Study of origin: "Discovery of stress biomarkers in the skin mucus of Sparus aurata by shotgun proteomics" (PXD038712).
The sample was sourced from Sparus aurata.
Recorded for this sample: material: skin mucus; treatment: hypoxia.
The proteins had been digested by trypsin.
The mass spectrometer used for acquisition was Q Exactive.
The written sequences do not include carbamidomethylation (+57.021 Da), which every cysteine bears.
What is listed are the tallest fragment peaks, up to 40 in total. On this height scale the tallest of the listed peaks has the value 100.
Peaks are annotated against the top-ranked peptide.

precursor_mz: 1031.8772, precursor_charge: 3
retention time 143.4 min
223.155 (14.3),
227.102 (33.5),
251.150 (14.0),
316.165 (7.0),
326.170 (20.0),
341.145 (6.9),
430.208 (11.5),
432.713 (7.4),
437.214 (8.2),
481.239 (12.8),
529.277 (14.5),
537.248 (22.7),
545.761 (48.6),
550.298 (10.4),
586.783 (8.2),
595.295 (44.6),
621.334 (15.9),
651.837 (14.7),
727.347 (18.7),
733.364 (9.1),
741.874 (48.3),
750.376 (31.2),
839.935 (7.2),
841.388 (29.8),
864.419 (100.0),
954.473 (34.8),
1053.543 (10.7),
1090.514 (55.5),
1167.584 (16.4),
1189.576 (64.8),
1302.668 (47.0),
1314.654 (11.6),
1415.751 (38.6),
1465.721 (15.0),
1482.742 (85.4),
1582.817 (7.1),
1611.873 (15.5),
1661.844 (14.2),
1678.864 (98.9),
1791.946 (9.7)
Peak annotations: 727.35 (y8), 841.39 (y9 +N), 954.47 (y10 +I), 1053.54 (y11 +V), 1167.58 (y12 +N), 1314.65 (y13 +F), 1482.74 (y15 +PA), 741.87 (y15²⁺), 1678.86 (y17 +PV), 839.94 (y17²⁺), 1791.95 (y18 +L), 251.15 (b2 +HI), 437.21 (b4 +AD), 550.30 (b5 +L), 621.33 (b6 +A), 750.38 (b7 +E), 864.42 (b8 +N), 432.71 (b8²⁺), 481.24 (b9²⁺ +P), 1090.51 (b10 +E), 545.76 (b10²⁺), 1189.58 (b11 +V), 595.30 (b11²⁺), 1302.67 (b12 +I), 651.84 (b12²⁺), 1415.75 (b13 +L), 1611.87 (b15 +PV), 1465.72 (y15-NH3), 733.36 (y15-NH3²⁺), 1661.84 (y17-NH3), 537.25 (b10-NH3²⁺), 586.78 (b11-NH3²⁺), 223.16 (a2), 227.10 (internal PE), 316.17 (internal PAF), 326.17 (internal PEV), 341.15 (internal ENP), 430.21 (internal PAFN), 529.28 (internal PAFNV)
Candidate sequences:
1) HIADLAENPEVILPVPAFNVINGGSHAGNK [secure, 99%]
Molecular formula: C138H217N39O42
Calculated monoisotopic mass: 3092.6043 Da
Explained intensity: 99%
Protein: phosphopyruvate hydratase (eno1b, A0A671XLB5)
Position in protein: 182-211
Order not shown by the fragments: H1-I2, A3-D4, P14-V15, P16-A17, G23-K30